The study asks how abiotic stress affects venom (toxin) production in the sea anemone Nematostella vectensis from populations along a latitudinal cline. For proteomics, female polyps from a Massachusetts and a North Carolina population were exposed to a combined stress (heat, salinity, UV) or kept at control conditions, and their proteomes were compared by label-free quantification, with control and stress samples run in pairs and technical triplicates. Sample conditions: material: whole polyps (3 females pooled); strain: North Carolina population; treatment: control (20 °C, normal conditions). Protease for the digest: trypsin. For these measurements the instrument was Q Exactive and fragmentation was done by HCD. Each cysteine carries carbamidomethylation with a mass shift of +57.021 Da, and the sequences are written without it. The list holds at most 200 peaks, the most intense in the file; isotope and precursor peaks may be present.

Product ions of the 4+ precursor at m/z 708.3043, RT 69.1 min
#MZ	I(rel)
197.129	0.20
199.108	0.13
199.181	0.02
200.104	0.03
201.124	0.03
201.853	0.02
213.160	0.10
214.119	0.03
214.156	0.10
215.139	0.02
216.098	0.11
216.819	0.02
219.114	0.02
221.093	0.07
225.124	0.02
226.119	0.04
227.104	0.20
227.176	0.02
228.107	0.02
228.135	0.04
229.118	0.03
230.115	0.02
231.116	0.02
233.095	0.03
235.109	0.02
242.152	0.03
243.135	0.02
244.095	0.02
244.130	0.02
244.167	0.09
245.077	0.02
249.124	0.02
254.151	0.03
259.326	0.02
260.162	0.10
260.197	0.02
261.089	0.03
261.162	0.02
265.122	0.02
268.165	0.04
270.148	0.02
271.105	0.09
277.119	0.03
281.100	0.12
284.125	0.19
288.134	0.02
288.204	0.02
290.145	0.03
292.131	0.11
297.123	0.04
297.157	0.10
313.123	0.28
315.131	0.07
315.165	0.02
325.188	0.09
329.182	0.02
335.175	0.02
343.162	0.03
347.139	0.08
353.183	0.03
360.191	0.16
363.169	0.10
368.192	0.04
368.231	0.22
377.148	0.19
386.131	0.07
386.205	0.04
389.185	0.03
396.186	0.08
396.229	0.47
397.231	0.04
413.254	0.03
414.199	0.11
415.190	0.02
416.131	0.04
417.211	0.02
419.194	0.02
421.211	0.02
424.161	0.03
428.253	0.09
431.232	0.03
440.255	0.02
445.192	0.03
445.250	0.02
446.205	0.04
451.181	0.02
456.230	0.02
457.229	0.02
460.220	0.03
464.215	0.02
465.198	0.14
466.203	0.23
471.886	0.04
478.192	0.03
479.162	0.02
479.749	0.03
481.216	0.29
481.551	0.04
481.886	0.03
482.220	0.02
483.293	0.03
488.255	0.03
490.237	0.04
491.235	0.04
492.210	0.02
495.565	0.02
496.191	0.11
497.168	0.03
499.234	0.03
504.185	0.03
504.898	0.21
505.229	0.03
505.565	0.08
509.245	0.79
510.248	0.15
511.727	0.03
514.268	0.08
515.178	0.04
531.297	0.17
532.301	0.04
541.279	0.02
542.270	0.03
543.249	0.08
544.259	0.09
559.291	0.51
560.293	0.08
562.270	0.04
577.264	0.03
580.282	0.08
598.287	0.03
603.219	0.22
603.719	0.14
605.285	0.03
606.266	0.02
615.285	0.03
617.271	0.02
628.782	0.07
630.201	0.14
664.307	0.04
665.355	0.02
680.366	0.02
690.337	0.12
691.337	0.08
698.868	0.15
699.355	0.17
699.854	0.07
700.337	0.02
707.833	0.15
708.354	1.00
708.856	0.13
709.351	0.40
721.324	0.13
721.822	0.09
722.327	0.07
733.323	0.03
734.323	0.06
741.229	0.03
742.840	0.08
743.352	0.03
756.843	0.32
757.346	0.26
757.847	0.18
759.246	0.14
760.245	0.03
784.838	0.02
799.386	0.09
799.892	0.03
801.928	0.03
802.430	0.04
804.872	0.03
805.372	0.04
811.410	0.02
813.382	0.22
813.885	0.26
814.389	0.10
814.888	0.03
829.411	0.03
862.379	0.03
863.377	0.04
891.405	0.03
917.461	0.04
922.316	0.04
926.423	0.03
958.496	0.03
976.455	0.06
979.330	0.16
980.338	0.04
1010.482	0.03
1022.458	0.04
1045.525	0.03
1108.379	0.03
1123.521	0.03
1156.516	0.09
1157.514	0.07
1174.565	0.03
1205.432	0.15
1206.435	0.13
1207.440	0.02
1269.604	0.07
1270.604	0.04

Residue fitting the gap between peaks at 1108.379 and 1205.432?
It works out to 97.053, which fits proline (P) (residue mass 97.053).

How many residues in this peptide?
The peptide is 25 residues long.

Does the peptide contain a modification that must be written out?
None to report.

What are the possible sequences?
1. DGNHSLFHNPHANALPEGYEDEDDH (99%)

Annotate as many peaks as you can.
{"271.105": "y2", "284.125": "internal PEG", "386.131": "y3", "396.229": "internal NALP", "397.231": "internal NALP+i", "424.161": "b4", "481.216": "b13^3", "481.551": "b13^3+i", "481.886": "b13^3+2i", "482.220": "b13^3+3i", "491.235": "internal PHANA", "497.168": "y4-H2O", "504.898": "b14^3", "505.229": "b14^3+i", "511.727": "b9^2", "515.178": "y4", "603.219": "y10^2", "603.719": "y10^2+i", "606.266": "b6-H2O", "628.782": "b11^2", "630.201": "y5", "664.307": "b12^2", "721.324": "b13^2", "721.822": "b13^2+i", "722.327": "b13^2+2i", "734.323": "b20^3", "741.229": "y6-H2O", "756.843": "b14^2", "757.346": "b14^2+i", "757.847": "b14^2+2i", "759.246": "y6", "760.245": "y6+i", "804.872": "b15-NH3^2", "805.372": "b15-NH3^2+i", "813.382": "b15^2", "813.885": "b15^2+i", "814.389": "b15^2+2i", "814.888": "b15^2+3i", "922.316": "y7", "926.423": "b17^2", "979.330": "y8", "980.338": "y8+i", "1022.458": "b9", "1108.379": "y9", "1205.432": "y10", "1206.435": "y10+i", "1207.440": "y10+2i"}